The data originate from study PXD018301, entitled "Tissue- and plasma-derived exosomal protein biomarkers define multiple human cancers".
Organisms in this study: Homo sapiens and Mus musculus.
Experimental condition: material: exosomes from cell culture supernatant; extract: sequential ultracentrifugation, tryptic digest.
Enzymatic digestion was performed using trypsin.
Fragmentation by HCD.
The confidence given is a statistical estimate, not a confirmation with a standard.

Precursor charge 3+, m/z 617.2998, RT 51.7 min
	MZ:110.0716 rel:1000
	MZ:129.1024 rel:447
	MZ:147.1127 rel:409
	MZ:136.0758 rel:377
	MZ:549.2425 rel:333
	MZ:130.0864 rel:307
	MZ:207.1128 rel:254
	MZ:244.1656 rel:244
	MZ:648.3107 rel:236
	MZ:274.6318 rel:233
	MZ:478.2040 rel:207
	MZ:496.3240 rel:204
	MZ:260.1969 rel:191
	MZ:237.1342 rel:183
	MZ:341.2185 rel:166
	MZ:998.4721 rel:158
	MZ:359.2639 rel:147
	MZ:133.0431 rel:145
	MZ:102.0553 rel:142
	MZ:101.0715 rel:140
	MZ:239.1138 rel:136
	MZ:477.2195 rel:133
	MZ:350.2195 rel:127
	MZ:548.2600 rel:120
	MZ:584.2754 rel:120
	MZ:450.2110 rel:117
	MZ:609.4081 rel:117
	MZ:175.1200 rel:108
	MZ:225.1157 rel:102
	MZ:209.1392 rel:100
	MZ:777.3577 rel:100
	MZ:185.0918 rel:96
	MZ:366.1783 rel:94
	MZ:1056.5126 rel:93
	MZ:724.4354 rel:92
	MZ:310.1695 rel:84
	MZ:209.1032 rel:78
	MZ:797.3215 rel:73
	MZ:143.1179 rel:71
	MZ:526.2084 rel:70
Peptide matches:
1. QTQHAVEGDC[Carbamidomethyl]DIHVLK: 90%
Calculated monoisotopic mass: 1848.8788 Da | Error: -0.7 ppm | Backbone bonds with an ion: 7 of 15 | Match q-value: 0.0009 | Protein: Alpha-2-HS-glycoprotein (AHSG, P12763) | Position in protein: 105-120 | Organism: Bos taurus | Cleavage: one end was not made by the enzyme | Order not shown by the fragments: Q1-E7, G8-C10
Fragment matches: {"101.0715": "a1", "102.0553": "immonium E", "110.0716": "immonium H", "129.1024": "y1-H2O", "130.0864": "y1-NH3", "133.0431": "immonium C(cam)", "147.1127": "y1", "209.1032": "internal HA", "209.1392": "internal HV-CO", "237.1342": "internal HV", "239.1138": "b4-H2O²⁺", "260.1969": "y2", "274.6318": "b5-H2O²⁺", "350.2195": "internal IHV", "359.2639": "y3", "366.1783": "internal DIH", "477.2195": "b4-H2O", "478.2040": "b4-NH3", "496.3240": "y4", "526.2084": "internal C[Carbamidomethyl]DIH", "548.2600": "b5-H2O", "549.2425": "b5-NH3", "584.2754": "y10-H2O²⁺", "609.4081": "y5", "648.3107": "b6-NH3", "724.4354": "y6", "777.3577": "b7-NH3", "1056.5126": "y9"}